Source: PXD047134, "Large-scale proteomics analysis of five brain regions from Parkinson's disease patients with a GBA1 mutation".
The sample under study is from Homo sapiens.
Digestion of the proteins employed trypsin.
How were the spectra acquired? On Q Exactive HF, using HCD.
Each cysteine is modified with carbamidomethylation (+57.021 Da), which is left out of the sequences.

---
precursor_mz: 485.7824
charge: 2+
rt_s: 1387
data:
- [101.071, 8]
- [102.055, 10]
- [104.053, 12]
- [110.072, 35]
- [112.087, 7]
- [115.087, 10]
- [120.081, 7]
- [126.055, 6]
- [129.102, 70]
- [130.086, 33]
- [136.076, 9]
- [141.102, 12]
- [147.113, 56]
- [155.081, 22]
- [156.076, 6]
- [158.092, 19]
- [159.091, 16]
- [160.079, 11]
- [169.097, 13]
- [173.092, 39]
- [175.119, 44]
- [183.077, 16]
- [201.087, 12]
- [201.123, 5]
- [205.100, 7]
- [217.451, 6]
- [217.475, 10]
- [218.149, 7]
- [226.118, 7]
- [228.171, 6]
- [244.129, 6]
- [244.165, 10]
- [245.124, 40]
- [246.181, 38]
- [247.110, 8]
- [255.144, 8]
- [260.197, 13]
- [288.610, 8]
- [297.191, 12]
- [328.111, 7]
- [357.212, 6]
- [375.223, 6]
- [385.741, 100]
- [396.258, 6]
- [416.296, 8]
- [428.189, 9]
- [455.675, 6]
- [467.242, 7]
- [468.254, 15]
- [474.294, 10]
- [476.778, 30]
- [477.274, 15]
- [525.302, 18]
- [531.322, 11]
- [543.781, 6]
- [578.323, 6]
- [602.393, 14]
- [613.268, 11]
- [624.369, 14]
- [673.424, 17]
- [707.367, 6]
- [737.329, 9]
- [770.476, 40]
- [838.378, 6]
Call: EAPAKVEVK (prob. 0.99)
Modifications: none | Calculated monoisotopic mass: 969.5495 Da | Mass error: +0.8 ppm | Explained intensity: 57% | Bonds covered: 7 of 8 | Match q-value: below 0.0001 | Organism: Homo sapiens | Order not fixed by the main ion series: E1-A2
Fragment matches: a1+ at 102.055; y1-H2O+ at 129.102; y1-NH3+ at 130.086; int. AP-CO at 141.102; y1+ at 147.113; int. AP at 169.097; a2+ at 173.092; b2-H2O+ at 183.077; b2+ at 201.087; y2-H2O+ at 228.171; y2+ at 246.181; int. PAK at 297.191; y3-H2O+ at 357.212; y3+ at 375.223; y7++ at 385.741; int. PAKV at 396.258; y4+ at 474.294; parent-H2O++ at 476.778; parent-NH3++ at 477.274; int. PAKVE at 525.302; y5+ at 602.393; int. PAKVEV at 624.369; y6+ at 673.424; b7-H2O+ at 707.367; y7+ at 770.476